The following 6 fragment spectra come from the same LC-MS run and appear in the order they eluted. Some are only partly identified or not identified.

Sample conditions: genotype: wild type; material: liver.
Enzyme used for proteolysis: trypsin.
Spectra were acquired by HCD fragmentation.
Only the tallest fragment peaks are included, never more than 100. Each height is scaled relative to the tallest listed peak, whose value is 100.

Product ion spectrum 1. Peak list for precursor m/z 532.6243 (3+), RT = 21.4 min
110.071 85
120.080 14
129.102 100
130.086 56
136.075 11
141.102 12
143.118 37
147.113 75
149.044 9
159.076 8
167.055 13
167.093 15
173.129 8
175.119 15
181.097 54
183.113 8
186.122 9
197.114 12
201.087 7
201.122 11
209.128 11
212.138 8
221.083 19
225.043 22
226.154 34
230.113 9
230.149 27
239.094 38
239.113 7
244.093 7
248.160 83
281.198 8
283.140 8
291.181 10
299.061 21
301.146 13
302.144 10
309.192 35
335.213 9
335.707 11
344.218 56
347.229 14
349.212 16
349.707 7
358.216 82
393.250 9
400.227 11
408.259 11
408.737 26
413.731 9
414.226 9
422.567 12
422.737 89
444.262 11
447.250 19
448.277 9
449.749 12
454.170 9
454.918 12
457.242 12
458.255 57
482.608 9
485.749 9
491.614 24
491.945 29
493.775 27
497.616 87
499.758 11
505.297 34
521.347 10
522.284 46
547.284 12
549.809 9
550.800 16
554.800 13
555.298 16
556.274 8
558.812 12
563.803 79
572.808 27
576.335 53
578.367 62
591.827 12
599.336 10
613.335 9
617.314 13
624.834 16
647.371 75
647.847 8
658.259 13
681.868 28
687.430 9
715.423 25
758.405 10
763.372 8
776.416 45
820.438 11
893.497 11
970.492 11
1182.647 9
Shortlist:
1. [+57.0215]-KPMVLGHEAAGTVTK (low)
2. KPM[+57.0215]VLGHEAAGTVTK (very low)
Too few site-determining ions to place the modification firmly.
Marked peaks for the first candidate: y1 at 147.113 | y2 at 248.160 | y3 at 347.229 | y4 at 448.277 | y5 at 505.297 | y6 at 576.335 | y7 at 647.371 | y8 at 776.416 | y9²⁺ at 457.242 | y10 at 970.492 | y10²⁺ at 485.749 | y12 at 1182.647 | y12²⁺ at 591.827 | b1 at 186.122 | y1-H2O at 129.102 | y1-NH3 at 130.086 | y2-H2O at 230.149 | y8-H2O at 758.405 | internal AGT at 230.113 | immonium H at 110.071

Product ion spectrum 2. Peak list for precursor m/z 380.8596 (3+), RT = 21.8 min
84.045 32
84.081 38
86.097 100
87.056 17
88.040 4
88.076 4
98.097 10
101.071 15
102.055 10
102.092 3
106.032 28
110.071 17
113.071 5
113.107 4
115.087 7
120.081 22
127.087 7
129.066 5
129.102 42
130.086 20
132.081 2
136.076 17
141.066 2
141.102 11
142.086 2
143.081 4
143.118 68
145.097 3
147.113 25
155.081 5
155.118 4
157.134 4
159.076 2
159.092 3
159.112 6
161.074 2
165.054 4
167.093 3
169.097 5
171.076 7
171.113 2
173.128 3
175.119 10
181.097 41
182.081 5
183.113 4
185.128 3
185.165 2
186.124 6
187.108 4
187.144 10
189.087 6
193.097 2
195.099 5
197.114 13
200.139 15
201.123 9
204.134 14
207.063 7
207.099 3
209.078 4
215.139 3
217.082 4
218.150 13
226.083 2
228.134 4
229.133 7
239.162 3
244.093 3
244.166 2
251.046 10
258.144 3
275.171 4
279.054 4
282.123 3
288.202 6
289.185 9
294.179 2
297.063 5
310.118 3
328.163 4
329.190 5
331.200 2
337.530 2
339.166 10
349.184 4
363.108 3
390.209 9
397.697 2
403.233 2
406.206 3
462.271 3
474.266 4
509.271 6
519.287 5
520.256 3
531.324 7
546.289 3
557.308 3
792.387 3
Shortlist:
1. TDLNH[+57.0215]ENLK (low)
2. TDLNHE[+57.0215]NLK (very low)
Too few site-determining ions to place the modification firmly.
Marked peaks for the first candidate: y1 at 147.113 | y5²⁺ at 349.184 | y6²⁺ at 406.206 | y8²⁺ at 520.256 | b2 at 217.082 | y1-H2O at 129.102 | y1-NH3 at 130.086 | y6-NH3²⁺ at 397.697 | a2 at 189.087 | immonium E-H2O at 84.045 | immonium K-NH3 at 84.081 | immonium L/I at 86.097 | immonium N at 87.056 | immonium D at 88.040 | immonium E at 102.055 | immonium H at 110.071

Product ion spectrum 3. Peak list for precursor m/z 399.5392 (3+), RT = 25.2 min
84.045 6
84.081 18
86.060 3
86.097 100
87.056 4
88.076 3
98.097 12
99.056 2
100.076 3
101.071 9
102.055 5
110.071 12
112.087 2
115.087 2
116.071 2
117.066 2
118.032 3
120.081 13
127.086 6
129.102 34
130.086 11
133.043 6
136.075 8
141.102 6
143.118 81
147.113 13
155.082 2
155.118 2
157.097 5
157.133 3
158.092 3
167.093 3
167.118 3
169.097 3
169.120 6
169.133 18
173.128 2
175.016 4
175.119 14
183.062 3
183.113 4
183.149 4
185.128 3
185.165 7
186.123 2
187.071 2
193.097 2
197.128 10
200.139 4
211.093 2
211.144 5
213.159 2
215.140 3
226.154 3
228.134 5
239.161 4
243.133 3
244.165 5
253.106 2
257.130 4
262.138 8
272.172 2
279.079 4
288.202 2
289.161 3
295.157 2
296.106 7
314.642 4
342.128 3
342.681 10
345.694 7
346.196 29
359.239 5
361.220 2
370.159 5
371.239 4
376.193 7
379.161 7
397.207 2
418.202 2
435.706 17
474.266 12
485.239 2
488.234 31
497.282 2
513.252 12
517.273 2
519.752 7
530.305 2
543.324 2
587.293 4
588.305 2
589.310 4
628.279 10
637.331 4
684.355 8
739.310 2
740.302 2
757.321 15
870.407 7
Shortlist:
1. [+57.0215]-LGVIEDHSNR (moderate)
Marked peaks: y1 at 175.119 | y2 at 289.161 | y3 at 376.193 | y4 at 513.252 | y4²⁺ at 257.130 | y5 at 628.279 | y5²⁺ at 314.642 | y6 at 757.321 | y6²⁺ at 379.161 | y7 at 870.407 | y7²⁺ at 435.706 | y8²⁺ at 485.239 | b2 at 228.134 | b6 at 684.355 | y1-NH3 at 158.092 | y6-H2O at 739.310 | y6-NH3 at 740.302 | y6-H2O²⁺ at 370.159 | a1 at 143.118 | a2 at 200.139 | internal GV-CO at 129.102 | internal GV at 157.097 | internal VI-CO at 185.165 | internal VI at 213.159 | internal IE-CO at 215.140 | internal IE at 243.133 | immonium E-H2O at 84.045 | immonium L/I at 86.097 | immonium N at 87.056 | immonium E at 102.055 | immonium H at 110.071 | immonium R-NH3 at 112.087

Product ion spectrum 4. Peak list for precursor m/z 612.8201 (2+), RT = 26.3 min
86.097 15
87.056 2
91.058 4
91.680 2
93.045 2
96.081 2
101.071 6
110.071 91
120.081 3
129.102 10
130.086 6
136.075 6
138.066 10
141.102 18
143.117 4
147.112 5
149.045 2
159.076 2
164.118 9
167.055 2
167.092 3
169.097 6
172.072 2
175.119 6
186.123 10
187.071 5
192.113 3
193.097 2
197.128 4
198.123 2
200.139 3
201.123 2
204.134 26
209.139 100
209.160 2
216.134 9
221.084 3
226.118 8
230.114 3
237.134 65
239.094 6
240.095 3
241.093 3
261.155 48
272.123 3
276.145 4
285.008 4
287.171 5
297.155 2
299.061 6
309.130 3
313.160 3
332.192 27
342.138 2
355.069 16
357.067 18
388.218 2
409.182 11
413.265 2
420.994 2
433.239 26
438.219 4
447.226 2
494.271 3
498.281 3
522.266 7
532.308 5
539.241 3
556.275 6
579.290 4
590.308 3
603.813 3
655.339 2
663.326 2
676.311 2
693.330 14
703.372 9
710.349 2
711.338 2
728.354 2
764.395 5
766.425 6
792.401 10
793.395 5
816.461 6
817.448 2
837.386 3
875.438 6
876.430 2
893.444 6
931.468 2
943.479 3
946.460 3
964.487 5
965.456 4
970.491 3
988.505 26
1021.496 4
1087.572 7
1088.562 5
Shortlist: no confident match

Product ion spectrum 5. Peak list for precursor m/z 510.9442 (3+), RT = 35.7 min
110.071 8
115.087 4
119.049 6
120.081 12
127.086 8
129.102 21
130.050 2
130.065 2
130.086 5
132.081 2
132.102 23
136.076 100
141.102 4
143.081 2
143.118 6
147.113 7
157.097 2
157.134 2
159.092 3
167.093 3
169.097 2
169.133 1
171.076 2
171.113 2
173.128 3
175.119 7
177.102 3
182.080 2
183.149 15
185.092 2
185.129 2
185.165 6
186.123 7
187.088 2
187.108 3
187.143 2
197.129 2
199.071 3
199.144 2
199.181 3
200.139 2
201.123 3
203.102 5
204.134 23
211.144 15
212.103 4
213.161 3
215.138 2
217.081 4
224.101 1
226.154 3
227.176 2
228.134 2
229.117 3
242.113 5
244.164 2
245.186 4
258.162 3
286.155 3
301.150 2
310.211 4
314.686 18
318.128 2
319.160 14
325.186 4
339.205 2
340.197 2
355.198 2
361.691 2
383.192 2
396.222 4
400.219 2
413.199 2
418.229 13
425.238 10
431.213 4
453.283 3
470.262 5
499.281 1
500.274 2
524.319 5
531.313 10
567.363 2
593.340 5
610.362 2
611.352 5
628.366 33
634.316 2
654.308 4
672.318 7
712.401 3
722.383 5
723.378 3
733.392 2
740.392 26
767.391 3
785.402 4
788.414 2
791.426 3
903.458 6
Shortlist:
1. KPNLASEYPLVDGK (very high)
Marked peaks: y1 at 147.113 | y2 at 204.134 | y3 at 319.160 | y4 at 418.229 | y5 at 531.313 | y6 at 628.366 | y6²⁺ at 314.686 | y7 at 791.426 | y7²⁺ at 396.222 | b2 at 226.154 | b3 at 340.197 | b4 at 453.283 | b5 at 524.319 | b6 at 611.352 | b7 at 740.392 | b8 at 903.458 | y1-H2O at 129.102 | y1-NH3 at 130.086 | y2-H2O at 186.123 | y2-NH3 at 187.108 | y3-H2O at 301.150 | y4-H2O at 400.219 | b6-H2O at 593.340 | b7-H2O at 722.383 | b7-H2O²⁺ at 361.691 | a7 at 712.401 | internal LA-CO at 157.134 | internal PL-CO at 183.149 | internal LA at 185.129 | internal LV-CO at 185.165 | internal SE-H2O at 199.071 | internal NL-CO at 200.139 | internal PL at 211.144 | internal PN at 212.103 | internal LV at 213.161 | internal SE at 217.081 | internal NL at 228.134 | internal PLV at 310.211 | internal PNL at 325.186 | internal PLVD at 425.238 | immonium Y at 136.076

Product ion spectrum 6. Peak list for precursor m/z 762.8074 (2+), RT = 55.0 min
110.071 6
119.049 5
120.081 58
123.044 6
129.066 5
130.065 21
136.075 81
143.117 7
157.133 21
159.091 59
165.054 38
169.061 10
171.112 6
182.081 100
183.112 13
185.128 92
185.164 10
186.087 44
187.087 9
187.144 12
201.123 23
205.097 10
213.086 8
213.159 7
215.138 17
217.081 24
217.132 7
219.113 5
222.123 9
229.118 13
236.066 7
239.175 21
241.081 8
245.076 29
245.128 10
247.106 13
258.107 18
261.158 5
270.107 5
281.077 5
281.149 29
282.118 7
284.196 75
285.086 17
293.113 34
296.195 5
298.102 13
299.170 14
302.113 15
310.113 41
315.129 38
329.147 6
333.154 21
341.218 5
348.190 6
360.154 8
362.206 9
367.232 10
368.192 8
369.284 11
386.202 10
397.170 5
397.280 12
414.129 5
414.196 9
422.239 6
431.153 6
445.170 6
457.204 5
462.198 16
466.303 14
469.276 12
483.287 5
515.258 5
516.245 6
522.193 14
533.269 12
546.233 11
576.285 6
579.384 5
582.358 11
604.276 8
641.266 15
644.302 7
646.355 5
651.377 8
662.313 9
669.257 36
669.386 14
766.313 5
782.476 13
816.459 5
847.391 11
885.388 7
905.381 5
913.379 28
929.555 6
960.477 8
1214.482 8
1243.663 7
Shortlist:
1. [+57.0215]-DHPDFPFWDEY (low)
2. DH[+57.0215]PDFPFWDEY (very low)
Too few site-determining ions to place the modification firmly.
Marked peaks for the first candidate: y1 at 182.081 | b2 at 310.113 | b4 at 522.193 | b5 at 669.257 | b6 at 766.313 | b7 at 913.379 | b9 at 1214.482 | y2-H2O at 293.113 | a2 at 282.118 | a5 at 641.266 | a7 at 885.388 | internal PDF at 360.154 | internal WDE at 431.153 | internal PDFP at 457.204 | internal PFWD at 546.233 | internal PDFPF at 604.276 | immonium H at 110.071 | immonium F at 120.081 | immonium Y at 136.075 | immonium W at 159.091